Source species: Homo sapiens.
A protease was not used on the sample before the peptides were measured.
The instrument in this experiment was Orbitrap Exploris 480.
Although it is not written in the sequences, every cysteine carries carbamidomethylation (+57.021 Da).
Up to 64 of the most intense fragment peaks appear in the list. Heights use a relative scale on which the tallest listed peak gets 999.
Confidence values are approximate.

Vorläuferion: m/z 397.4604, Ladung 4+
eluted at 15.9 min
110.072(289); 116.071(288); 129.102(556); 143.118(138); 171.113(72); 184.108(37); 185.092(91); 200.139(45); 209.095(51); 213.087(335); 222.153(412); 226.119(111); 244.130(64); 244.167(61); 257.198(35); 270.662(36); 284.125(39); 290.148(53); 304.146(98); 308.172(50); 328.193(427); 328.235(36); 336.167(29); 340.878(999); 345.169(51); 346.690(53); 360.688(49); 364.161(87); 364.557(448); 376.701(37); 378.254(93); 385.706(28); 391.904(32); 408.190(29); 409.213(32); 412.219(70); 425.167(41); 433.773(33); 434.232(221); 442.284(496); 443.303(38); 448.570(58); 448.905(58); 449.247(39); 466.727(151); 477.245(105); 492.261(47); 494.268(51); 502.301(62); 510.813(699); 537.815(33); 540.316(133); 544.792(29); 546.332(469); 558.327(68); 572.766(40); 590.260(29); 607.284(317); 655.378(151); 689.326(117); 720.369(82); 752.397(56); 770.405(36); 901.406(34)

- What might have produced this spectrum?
  DKPEHIPDPDAKKP, probability 0.99

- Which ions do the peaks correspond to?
  110.072 [immonium H], 116.071 [y1], 222.153 [y4^2+], 226.119 [b2-H2O], 244.130 [b2], 244.167 [y2], 270.662 [y5-H2O^2+], 284.125 [int(PDA)], 304.146 [b5^2+], 328.193 [y6^2+], 328.235 [int(AKK)], 360.688 [b6^2+], 364.161 [int(PEH)], 376.701 [y7-H2O^2+], 385.706 [y7^2+], 409.213 [b7^2+], 412.219 [int(PDAK)], 425.167 [int(PDPD)], 434.232 [y8^2+], 443.303 [y4], 448.570 [y12^3+], 448.905 [y12^3+ 13C], 466.727 [b8^2+], 477.245 [int(PEHI)], 492.261 [int(KPEH)], 540.316 [y5-H2O], 558.327 [y5], 572.766 [b10^2+], 590.260 [b5-NH3], 607.284 [b5], 655.378 [y6], 689.326 [int(PEHIPD)], 720.369 [b6], 752.397 [y7-H2O], 770.405 [y7]